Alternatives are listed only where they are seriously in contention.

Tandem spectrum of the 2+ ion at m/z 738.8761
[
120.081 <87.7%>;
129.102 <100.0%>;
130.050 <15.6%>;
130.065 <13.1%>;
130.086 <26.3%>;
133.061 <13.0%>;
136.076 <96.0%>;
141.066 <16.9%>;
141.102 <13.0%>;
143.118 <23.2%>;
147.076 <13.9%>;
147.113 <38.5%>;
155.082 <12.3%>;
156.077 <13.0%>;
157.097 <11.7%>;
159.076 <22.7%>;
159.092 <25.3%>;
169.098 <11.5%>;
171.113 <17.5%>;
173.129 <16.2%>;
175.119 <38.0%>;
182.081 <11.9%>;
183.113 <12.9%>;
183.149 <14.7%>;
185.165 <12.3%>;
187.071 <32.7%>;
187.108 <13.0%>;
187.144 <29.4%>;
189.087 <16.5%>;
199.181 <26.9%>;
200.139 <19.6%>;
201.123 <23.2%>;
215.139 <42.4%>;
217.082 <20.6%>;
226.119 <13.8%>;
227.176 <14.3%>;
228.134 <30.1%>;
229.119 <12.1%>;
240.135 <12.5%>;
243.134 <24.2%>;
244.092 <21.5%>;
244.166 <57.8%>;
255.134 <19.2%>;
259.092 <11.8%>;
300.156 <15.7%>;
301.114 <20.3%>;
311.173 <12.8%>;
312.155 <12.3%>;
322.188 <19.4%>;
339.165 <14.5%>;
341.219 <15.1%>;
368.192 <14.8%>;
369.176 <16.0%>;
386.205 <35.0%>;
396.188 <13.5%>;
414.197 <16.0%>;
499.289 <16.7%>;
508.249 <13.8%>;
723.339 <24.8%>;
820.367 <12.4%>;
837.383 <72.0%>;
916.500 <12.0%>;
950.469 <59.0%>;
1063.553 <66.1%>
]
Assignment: GEGGILINSQGERF, probability 99%
Modified residues: none; Molecular formula: C63H101N19O22; Calculated monoisotopic mass: 1475.7369 Da; Explained intensity: 34%; Cleavages seen: 9 of 13; Precursor neutral mass: 1475.738 Da
Interpreted peaks:
[
120.081 <87.7%> = immonium F;
129.102 <100.0%> = ?;
130.050 <15.6%> = ?;
130.065 <13.1%> = ?;
130.086 <26.3%> = ?;
133.061 <13.0%> = ?;
136.076 <96.0%> = ?;
141.066 <16.9%> = ?;
141.102 <13.0%> = ?;
143.118 <23.2%> = ?;
147.076 <13.9%> = ?;
147.113 <38.5%> = ?;
155.082 <12.3%> = ?;
156.077 <13.0%> = ?;
157.097 <11.7%> = ?;
159.076 <22.7%> = a2;
159.092 <25.3%> = ?;
169.098 <11.5%> = ?;
171.113 <17.5%> = ?;
173.129 <16.2%> = ?;
175.119 <38.0%> = ?;
182.081 <11.9%> = ?;
183.113 <12.9%> = ?;
183.149 <14.7%> = ?;
185.165 <12.3%> = ?;
187.071 <32.7%> = b2;
187.108 <13.0%> = ?;
187.144 <29.4%> = ?;
189.087 <16.5%> = ?;
199.181 <26.9%> = ?;
200.139 <19.6%> = ?;
201.123 <23.2%> = ?;
215.139 <42.4%> = ?;
217.082 <20.6%> = ?;
226.119 <13.8%> = ?;
227.176 <14.3%> = ?;
228.134 <30.1%> = int. GGI;
229.119 <12.1%> = ?;
240.135 <12.5%> = ?;
243.134 <24.2%> = ?;
244.092 <21.5%> = b3;
244.166 <57.8%> = ?;
255.134 <19.2%> = ?;
259.092 <11.8%> = ?;
300.156 <15.7%> = ?;
301.114 <20.3%> = b4;
311.173 <12.8%> = ?;
312.155 <12.3%> = ?;
322.188 <19.4%> = y2;
339.165 <14.5%> = ?;
341.219 <15.1%> = int. LIN;
368.192 <14.8%> = ?;
369.176 <16.0%> = ?;
386.205 <35.0%> = a5;
396.188 <13.5%> = b5-H2O;
414.197 <16.0%> = b5;
499.289 <16.7%> = ?;
508.249 <13.8%> = y4;
723.339 <24.8%> = y6;
820.367 <12.4%> = ?;
837.383 <72.0%> = y7;
916.500 <12.0%> = ?;
950.469 <59.0%> = y8;
1063.553 <66.1%> = y9
]

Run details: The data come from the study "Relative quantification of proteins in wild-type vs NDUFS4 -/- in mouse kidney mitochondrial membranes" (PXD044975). The sample under study is from Mus musculus. The proteins were cleaved with trypsin. Acquisition details: instrument Q Exactive HF, fragmentation HCD.